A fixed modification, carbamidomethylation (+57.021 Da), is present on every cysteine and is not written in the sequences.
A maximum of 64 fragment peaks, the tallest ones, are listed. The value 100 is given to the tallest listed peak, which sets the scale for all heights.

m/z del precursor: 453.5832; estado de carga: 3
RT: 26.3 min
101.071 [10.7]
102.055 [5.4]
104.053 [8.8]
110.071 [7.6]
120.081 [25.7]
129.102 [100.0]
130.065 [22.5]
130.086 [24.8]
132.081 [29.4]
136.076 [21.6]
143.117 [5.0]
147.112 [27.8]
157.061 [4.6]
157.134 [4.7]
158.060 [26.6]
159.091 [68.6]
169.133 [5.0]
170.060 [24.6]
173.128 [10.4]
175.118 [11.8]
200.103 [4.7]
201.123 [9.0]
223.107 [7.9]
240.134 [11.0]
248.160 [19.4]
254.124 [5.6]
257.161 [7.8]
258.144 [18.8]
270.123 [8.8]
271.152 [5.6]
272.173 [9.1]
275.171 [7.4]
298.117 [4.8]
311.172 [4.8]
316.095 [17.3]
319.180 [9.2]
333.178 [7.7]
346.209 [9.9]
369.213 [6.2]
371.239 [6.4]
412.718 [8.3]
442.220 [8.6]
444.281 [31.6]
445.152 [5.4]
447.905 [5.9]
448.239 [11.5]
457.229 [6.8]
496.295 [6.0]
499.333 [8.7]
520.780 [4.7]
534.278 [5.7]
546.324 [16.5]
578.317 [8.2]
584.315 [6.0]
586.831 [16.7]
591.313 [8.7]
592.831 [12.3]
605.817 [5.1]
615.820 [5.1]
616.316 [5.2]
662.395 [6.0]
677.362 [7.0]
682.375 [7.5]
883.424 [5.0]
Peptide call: WNRPKMSLAQK
Confidence: 99%
Mods: none; Formula: C60H99N19O15S; Error: -0.8 ppm; Share of listed intensity explained: 45%; Observed mass: 1357.728 Da
Assigned peaks: immonium Q 101.07, immonium M 104.05, y1-H2O 129.10, y1-NH3 130.09, y1 147.11, immonium W 159.09, y2-H2O 257.16, y2-NH3 258.14, y2 275.17, b5-NH3^2+ 333.18, y3 346.21, prec-NH3^3+ 447.91, b3 457.23, int NRPK 496.30, b9-NH3^2+ 534.28, y5 546.32, y10-NH3^2+ 578.32, y10^2+ 586.83, y6 677.36, b5 682.38, b7-NH3 883.42

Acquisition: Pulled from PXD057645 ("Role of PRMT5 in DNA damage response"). Sample: Homo sapiens. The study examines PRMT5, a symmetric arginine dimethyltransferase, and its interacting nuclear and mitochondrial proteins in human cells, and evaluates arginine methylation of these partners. The digest was prepared with trypsin. Fragmentation by HCD; spectra measured on Orbitrap Exploris 240.